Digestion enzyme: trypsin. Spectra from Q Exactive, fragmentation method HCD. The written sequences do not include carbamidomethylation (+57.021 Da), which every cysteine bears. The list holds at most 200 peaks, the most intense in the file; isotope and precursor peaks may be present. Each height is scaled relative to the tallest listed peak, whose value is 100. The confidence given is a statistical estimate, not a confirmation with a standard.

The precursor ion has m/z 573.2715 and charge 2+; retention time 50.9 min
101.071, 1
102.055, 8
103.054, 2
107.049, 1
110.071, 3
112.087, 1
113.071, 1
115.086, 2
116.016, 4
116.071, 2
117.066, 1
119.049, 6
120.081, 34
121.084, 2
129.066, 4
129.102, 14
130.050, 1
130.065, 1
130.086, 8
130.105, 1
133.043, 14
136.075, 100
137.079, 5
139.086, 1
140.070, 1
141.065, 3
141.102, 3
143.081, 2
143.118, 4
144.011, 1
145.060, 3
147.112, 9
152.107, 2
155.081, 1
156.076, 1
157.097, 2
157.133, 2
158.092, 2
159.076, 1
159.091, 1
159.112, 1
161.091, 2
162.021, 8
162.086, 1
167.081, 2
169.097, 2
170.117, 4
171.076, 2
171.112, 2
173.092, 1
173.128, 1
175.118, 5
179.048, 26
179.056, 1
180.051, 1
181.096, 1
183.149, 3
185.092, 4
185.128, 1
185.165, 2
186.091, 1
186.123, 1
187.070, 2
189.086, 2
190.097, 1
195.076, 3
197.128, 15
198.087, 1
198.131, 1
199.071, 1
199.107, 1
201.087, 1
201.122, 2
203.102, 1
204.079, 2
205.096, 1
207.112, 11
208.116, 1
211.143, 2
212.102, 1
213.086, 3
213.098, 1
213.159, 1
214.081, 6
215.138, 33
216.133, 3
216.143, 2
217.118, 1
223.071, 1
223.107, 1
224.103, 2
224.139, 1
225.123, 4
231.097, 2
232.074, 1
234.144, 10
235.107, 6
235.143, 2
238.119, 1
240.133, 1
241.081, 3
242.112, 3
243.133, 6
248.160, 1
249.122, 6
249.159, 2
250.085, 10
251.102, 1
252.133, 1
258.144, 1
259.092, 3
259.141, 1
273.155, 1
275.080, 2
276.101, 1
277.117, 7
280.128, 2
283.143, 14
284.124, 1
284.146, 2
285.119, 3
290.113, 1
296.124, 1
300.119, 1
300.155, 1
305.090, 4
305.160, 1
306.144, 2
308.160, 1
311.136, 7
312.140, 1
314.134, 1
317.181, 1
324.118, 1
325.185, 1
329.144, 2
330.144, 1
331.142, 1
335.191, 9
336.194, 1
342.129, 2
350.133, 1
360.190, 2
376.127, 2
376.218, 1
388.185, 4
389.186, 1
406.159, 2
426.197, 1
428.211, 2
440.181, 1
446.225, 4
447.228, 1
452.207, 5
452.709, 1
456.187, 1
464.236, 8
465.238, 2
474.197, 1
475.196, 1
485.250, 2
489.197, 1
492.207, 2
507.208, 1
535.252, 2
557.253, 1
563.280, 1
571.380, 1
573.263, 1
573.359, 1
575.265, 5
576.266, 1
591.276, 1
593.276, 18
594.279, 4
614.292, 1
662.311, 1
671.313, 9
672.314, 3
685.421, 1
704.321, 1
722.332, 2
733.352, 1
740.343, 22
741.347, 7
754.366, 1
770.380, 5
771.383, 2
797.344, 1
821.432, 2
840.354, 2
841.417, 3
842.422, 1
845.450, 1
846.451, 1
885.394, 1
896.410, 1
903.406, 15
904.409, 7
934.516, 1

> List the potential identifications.
ELYFEETSK (99%)

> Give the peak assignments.
  102.055 a(1)
  120.081 imm. F
  121.084 imm. F iso1
  129.102 y(1)-H2O
  130.086 y(1)-NH3
  136.075 imm. Y
  137.079 imm. Y iso1
  147.112 y(1)
  161.091 int TS-CO
  171.076 int TS-H2O
  189.086 int TS
  203.102 int ET-CO
  213.086 int ET-H2O
  215.138 a(2)
  216.133 y(2)-H2O
  216.143 a(2) iso1
  217.118 y(2)-NH3
  225.123 b(2)-H2O
  231.097 int ET
  234.144 y(2)
  241.081 int EE-H2O
  243.133 b(2)
  249.122 int FE-CO
  259.092 int EE
  277.117 int FE
  283.143 int YF-CO
  284.146 int YF-CO iso1
  311.136 int YF
  312.140 int YF iso1
  317.181 y(3)-H2O
  335.191 y(3)
  336.194 y(3) iso1
  388.185 b(3)-H2O
  389.186 b(3)-H2O iso1
  406.159 int FEE
  440.181 int YFE
  446.225 y(4)-H2O
  447.228 y(4)-H2O iso1
  452.207 y(7)++
  452.709 y(7)++ iso1
  464.236 y(4)
  465.238 y(4) iso1
  507.208 int FEET
  535.252 b(4)-H2O
  575.265 y(5)-H2O
  576.266 y(5)-H2O iso1
  593.276 y(5)
  594.279 y(5) iso1
  722.332 y(6)-H2O
  740.343 y(6)
  741.347 y(6) iso1
  885.394 y(7)-H2O
  903.406 y(7)
  904.409 y(7) iso1